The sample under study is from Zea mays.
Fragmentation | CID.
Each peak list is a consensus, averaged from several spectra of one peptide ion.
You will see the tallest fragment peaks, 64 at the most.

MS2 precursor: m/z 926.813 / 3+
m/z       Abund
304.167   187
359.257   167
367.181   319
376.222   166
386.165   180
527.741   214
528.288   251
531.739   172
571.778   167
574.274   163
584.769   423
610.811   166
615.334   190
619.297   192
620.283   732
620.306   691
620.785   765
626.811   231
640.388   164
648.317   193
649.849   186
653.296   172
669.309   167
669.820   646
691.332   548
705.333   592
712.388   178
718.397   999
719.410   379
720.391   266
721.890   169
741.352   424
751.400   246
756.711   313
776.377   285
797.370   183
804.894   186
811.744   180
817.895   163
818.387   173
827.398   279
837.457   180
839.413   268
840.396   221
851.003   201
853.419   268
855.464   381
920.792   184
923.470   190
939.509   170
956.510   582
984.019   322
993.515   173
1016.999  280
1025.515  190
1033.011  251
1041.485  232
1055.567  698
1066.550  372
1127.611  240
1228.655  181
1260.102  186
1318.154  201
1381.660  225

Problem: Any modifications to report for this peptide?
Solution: Nope.

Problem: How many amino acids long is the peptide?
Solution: Number of residues: 27.

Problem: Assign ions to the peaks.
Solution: 359.257 (y3), 718.397 (y6), 855.464 (y7), 956.510 (y8), 1055.567 (y9), 528.288 (y9++), 649.849 (y12++), 648.317 (b5), 584.769 (b11++), 620.283 (b12++), 669.820 (b13++), 705.333 (b14++), 776.377 (b16++), 1260.102 (b25++), 837.457 (y7-H2O), 712.388 (y14-NH3++), 984.019 (y21-NH3++), 817.895 (b17-H2O++), 853.419 (b18-H2O++), 620.306 (a5), 920.792 (precursor-H2O+++), 620.785 (b12++ isotope), 719.410 (y6 isotope), 818.387 (b17-H2O++ isotope)

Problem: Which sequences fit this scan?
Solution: YALYHFGTSGAAVAAATAVTHPFDVIK
P(correct): 0.99